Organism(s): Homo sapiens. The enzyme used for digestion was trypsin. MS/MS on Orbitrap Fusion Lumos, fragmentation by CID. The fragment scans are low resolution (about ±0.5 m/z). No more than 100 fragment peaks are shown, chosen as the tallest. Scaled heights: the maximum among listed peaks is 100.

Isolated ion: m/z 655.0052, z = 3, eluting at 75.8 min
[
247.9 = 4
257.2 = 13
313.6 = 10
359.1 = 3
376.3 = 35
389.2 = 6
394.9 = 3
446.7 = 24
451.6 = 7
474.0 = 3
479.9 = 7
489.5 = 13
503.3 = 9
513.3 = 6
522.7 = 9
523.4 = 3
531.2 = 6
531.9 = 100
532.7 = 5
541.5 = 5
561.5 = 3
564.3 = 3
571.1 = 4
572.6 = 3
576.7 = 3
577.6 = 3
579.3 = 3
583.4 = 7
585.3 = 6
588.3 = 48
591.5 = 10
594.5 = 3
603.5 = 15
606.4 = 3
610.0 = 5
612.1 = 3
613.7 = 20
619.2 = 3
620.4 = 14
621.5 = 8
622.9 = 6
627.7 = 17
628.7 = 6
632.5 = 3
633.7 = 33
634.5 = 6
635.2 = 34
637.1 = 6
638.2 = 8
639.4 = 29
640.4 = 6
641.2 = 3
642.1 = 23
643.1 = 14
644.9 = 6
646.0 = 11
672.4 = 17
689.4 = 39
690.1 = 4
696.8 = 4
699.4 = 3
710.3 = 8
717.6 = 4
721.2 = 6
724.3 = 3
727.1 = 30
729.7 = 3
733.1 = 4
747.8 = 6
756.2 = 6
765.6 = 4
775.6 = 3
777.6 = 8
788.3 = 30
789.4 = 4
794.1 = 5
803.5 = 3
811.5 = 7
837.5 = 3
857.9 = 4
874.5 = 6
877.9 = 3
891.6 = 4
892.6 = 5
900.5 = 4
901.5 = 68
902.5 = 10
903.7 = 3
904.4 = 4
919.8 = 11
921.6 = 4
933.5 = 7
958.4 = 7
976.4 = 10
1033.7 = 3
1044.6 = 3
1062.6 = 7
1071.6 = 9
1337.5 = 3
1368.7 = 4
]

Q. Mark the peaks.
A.
257.2  y2^2
376.3  y1
446.7  y5^2
503.3  y6^2
513.3  y2
531.9  y7^2
588.3  y8^2
620.4  b3
672.4  y10^2
689.4  a4
777.6  y4
788.3  b5
789.4  b5 M+1
874.5  y5-18
892.6  y5
901.5  b6
902.5  b6 M+1
958.4  b7
1062.6  y7
1071.6  b8
1337.5  b10

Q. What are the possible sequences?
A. [TMT6plex]-EM[Oxidation]NPALGIDC[Trioxidation]LHK[TMT6plex]
Certainty: strong, 90%

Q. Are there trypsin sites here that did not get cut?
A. Zero missed sites.

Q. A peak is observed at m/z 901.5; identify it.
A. m/z 901.5 corresponds to b6, i.e. the first 6 residues (EMNPAL), charge 1+.

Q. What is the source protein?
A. T-complex protein 1 subunit epsilon (CCT5, P48643), residues 484 to 496.

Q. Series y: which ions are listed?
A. y1, y2, y4, y5, y6, y7, y8 and y10.